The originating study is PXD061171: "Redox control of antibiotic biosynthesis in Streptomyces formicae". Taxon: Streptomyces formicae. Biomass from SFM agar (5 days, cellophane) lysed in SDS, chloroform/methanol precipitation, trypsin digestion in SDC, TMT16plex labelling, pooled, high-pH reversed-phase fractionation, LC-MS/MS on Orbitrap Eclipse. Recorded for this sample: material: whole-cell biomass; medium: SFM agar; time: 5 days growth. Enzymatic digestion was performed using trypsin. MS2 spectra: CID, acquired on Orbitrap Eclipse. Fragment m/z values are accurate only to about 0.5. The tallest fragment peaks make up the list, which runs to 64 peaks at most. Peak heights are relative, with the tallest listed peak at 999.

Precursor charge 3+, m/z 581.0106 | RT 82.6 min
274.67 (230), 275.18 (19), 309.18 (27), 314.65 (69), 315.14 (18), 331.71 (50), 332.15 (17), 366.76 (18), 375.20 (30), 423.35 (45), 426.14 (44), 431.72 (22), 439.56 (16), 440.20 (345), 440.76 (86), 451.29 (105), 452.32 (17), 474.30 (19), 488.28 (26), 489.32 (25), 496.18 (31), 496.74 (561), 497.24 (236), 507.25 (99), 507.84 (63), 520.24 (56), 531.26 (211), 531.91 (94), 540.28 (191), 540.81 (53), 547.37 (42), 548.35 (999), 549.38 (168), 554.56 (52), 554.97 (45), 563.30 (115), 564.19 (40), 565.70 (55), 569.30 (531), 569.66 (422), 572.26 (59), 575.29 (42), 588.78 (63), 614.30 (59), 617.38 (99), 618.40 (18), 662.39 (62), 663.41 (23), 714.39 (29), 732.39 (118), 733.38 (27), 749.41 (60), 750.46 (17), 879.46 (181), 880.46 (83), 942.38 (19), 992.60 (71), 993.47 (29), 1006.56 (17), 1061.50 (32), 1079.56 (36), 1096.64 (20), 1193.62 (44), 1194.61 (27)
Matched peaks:
mz,ion
451.29,y1 +K[TMTpro]
548.35,y2 +P
274.67,y2^2+
662.39,y3 +N
331.71,y3^2+
749.41,y4 +S
375.20,y4^2+
563.30,y7^2+ +DFL
617.38,b3 +[TMTpro]-ALQ
732.39,b4 +D
879.46,b5 +F
440.20,b5^2+
992.60,b6 +L
496.74,b6^2+
1079.56,b7 +S
540.28,b7^2+
1193.62,b8 +N
714.39,b4-H2O
531.26,b7-H2O^2+ or y2-NH3
452.32,y1 isotope
549.38,y2 isotope
618.40,b3 isotope
663.41,y3 isotope
733.38,b4 isotope
750.46,y4 isotope
880.46,b5 isotope
993.47,b6 isotope
1194.61,b8 isotope
Candidate: [TMTpro]-ALQDFLSNPK[TMTpro]
Reliability: 0.99
Modified residues: a TMTpro tag on the N-terminus and a TMTpro tag on K10
Formula: C67[13C]14H131N15[15N]4O22
Mass error: +1.9 ppm
Bonds covered: 7 of 9
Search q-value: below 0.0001
Organism: Streptomyces formicae
Observed mass: 1740.010 Da
Stretches of unproven order: A1-Q3